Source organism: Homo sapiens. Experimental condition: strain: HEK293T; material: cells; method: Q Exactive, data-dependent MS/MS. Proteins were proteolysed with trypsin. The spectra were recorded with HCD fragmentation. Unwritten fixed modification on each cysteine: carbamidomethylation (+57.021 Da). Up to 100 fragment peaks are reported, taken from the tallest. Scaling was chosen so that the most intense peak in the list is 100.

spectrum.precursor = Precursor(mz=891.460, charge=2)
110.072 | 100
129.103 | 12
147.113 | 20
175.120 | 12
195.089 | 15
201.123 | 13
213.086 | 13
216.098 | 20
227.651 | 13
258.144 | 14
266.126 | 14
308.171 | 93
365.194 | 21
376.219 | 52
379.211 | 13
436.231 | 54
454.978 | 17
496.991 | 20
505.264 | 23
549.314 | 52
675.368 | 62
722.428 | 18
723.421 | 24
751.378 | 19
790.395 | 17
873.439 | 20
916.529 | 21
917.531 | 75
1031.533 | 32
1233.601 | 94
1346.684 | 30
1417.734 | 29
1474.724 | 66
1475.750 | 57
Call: VAHGALSDGAIDAVETQK (prob. 99%)
Theoretical neutral mass: 1780.8955 Da | Explained intensity: 73% | Neutral mass: 1780.905 Da | Stretches of unproven order: V1-H3, S7-D8, G9-I11, A13-V14, T16-Q17
Peak labels: 110.072 imm H, 129.103 y1-H2O, 147.113 y1, 195.089 internal-HG, 201.123 internal-LS, 258.144 y2-NH3, 266.126 internal-AHG, 308.171 b3, 365.194 b4, 376.219 y3, 379.211 internal-HGAL, 436.231 b5, 505.264 y4, 549.314 b6, 675.368 y6, 751.378 b8, 790.395 y7, 1031.533 y10, 1233.601 y12, 1346.684 y13, 1417.734 y14, 1474.724 y15